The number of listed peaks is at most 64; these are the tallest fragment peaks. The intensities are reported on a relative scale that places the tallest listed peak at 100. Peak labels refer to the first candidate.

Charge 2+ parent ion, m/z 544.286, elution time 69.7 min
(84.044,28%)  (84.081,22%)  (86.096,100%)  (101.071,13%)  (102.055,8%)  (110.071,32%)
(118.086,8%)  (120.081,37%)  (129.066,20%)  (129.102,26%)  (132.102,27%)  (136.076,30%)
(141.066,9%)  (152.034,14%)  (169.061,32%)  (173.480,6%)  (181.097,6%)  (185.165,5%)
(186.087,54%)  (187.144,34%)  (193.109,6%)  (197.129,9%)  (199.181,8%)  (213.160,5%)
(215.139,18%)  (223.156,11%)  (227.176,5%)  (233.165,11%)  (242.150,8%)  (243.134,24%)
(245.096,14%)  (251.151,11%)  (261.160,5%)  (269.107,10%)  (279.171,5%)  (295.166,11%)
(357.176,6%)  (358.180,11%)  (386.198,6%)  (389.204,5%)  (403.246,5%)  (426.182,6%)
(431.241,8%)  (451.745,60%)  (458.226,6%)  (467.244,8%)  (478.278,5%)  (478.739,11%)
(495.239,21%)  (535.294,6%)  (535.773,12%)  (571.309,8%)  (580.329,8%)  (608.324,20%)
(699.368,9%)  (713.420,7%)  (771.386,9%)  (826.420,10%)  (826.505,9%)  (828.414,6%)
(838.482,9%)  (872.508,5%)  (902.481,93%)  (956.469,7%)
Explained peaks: Imm-E-H2O = 84.044 | Imm-L/I = 86.096 | Imm-Q = 101.071 | Imm-E = 102.055 | y1+ = 132.102 | a2+ = 187.144 | b2-H2O+ = 197.129 | b2+ = 215.139 | y2-H2O+ = 242.150 | y2-NH3+ = 243.134 | int(LNE) = 357.176 | y3+ = 389.204 | b4+ = 458.226 | parent-NH3++ = 535.773 | b5+ = 571.309 | b6+ = 699.368 | b7+ = 828.414 | b8+ = 956.469
Call: TLNELQEQL
Assignment confidence: 0.99
Modifications: none; Chemical formula: C46H78N12O18; Intensity explained: 31%; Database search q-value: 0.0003; From protein: Golgin subfamily A member 4 (GOLGA4, Q13439); Location: 1107-1115; Measured neutral mass: 1086.557 Da; Order not fixed by the main ion series: T1-L2, N3-E4

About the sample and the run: Organism of origin: Homo sapiens. Sample conditions: run type: fraction series; strain: SK-N-MC expressing HLA-A*02:01; material: cells; health: Ewing sarcoma; treatment: interferon gamma; dose: 100 IU/mL; time: 24 h; extract: HLA class I peptides (bb7.2 immunoprecipitation); fraction: 9. Measurement was carried out with no protease digestion. Recorded with HCD fragmentation (instrument: Orbitrap Fusion).